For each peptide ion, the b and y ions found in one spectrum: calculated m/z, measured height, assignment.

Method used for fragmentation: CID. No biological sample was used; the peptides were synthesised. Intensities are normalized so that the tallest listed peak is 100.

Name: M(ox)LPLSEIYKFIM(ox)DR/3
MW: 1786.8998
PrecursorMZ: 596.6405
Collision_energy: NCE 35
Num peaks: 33
175.12 2 y1
219.09 1 y3^2+
261.13 100 b2
275.64 1 y4^2+
290.15 1 y2
349.17 2 y5^2+
358.18 3 b3
413.22 5 y6^2+
437.18 5 y3
471.26 4 b4
494.75 5 y7^2+
546.29 4 b9^2+
550.27 6 y4
551.29 14 y8^2+
558.30 4 b5
615.81 4 y9^2+
619.83 2 b10^2+
659.33 30 y10^2+
676.37 3 b11^2+
687.34 3 b6
697.33 11 y5
715.87 26 y11^2+
749.89 2 b12^2+
800.42 2 b7
807.40 6 b13^2+
820.94 23 y13^2+
825.43 7 y6
963.49 2 b8
988.49 3 y7
1091.58 1 b9
1101.58 1 y8
1238.65 1 b10
1317.65 1 y10

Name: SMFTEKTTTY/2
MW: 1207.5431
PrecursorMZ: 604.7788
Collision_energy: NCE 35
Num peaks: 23
182.08 17 y1
219.08 38 b2
283.13 29 y2
307.16 1 y5^2+
366.15 22 b3
384.18 4 y3
413.19 1 b7^2+
422.21 3 y7^2+
463.72 4 b8^2+
467.20 19 b4
485.22 9 y4
495.74 85 y8^2+
514.24 34 b9^2+
561.26 7 y9^2+
596.24 84 b5
613.32 28 y5
724.33 9 b6
742.36 39 y6
825.38 13 b7
843.41 72 y7
926.43 40 b8
990.48 100 y8
1027.48 44 b9

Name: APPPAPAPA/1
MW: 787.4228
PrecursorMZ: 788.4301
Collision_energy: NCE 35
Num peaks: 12
258.14 1 y3
266.15 4 b3
355.20 4 y4
363.20 7 b4
426.23 1 y5
434.24 23 b5
523.29 3 y6
531.29 2 b6
602.33 29 b7
620.34 100 y7
699.38 6 b8
717.39 14 y8

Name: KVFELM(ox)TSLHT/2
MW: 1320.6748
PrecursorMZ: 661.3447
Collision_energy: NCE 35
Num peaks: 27
228.17 5 b2
257.12 14 y2
309.19 1 b5^2+
353.17 1 y6^2+
370.21 2 y3
375.24 4 b3
382.70 1 b6^2+
409.71 2 y7^2+
433.23 1 b7^2+
474.23 1 y8^2+
504.28 9 b4
533.29 3 b9^2+
547.76 5 y9^2+
558.29 13 y5
597.30 15 y10^2+
601.82 100 b10^2+
617.37 14 b5
705.32 20 y6
764.40 9 b6
818.41 22 y7
865.45 8 b7
947.45 19 y8
952.48 8 b8
1065.56 56 b9
1094.52 57 y9
1193.59 29 y10
1202.62 1 b10

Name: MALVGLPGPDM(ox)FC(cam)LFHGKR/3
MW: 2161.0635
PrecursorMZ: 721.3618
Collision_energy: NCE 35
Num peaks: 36
203.08 1 b2
249.15 1 y4^2+
303.21 1 y2
316.17 6 b3
360.24 1 y3
379.23 1 y6^2+
415.24 4 b4
459.24 1 y7^2+
472.26 3 b5
497.29 1 y4
532.78 1 y8^2+
585.34 17 b6
606.29 2 y9^2+
644.36 1 y5
663.81 2 y10^2+
682.40 2 b7
712.33 23 y11^2+
739.42 1 b8
740.84 2 y12^2+
757.45 3 y6
789.37 100 y13^2+
836.47 1 b9
845.91 5 y14^2+
874.42 55 y15^2+
917.48 2 y7
923.96 18 y16^2+
930.44 1 b17^2+
951.50 2 b10
980.50 7 y17^2+
994.48 1 b18^2+
1016.02 2 y18^2+
1064.55 1 y8
1098.53 1 b11
1211.58 1 y9
1245.60 3 b12
1665.78 1 b15